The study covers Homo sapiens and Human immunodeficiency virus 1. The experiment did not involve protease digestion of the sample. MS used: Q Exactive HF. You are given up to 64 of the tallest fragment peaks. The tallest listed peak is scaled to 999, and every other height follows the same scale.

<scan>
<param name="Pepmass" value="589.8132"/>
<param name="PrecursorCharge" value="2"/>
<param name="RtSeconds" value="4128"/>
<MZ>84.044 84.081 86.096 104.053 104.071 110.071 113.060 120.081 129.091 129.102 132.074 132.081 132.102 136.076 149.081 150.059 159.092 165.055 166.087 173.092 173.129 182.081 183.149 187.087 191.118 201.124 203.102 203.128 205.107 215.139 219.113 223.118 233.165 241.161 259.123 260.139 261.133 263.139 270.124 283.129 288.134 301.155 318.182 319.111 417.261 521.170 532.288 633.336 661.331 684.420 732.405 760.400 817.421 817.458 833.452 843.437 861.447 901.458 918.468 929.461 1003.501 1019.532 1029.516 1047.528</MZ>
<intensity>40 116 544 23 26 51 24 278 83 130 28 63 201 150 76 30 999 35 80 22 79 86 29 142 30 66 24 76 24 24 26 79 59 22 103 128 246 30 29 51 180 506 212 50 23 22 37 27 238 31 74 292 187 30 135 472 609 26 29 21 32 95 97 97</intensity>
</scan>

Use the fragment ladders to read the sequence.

Precursor at m/z 589.8132 and 2+, hence neutral mass 1177.612 Da.

In the y series, reading runs from the C-terminus and begins at water plus a proton (19.018):
y1 132.102: +113.084 = L/I
y2 318.182: +186.080 = W
y? 918.468: +600.286 = an unassigned stretch
Step from the last y ion to MH+: 260.15 = perhaps F + L/I (order unknown)

b series, read from the N-terminus, starting from a proton (1.007):
b? 417.261: +416.254 = an unassigned stretch
b? 532.288: +115.027 = D
b? 661.331: +129.043 = E
b? 760.400: +99.069 = V
b? 861.447: +101.047 = T
b? 1047.528: +186.081 = W
(MH+ - H2O) less the final b ion: 113.08 = L/I

Given the precursor mass, the b ion at 417.261 and the y ion at 918.468 break bonds that are 156.10 apart: R

That gives [260.15 Da]RDEVTWL; these steps do not settle the rest. Leu and Ile weigh the same, so both are written L.

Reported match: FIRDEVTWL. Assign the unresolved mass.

The gap of 260.15 is FI, calculated 260.152.
Total: 1177.613 Da calculated, 1177.612 Da from the precursor.

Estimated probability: 0.99
Fragment matches:
ion	m/z
immonium E-H2O	84.044
immonium L/I	86.096
immonium F	120.081
y1	132.102
immonium W	159.092
internal VT-CO	173.129
internal VT	201.124
a2	233.165
internal TW-CO	260.139
internal TW-H2O	270.124
internal TW	288.134
y2	318.182
b3	417.261
b4	532.288
a5	633.336
b5	661.331
a6	732.405
b6	760.400
a7	833.452
b7-H2O	843.437
b7	861.447
y7	918.468
a8	1019.532
b8-H2O	1029.516
b8	1047.528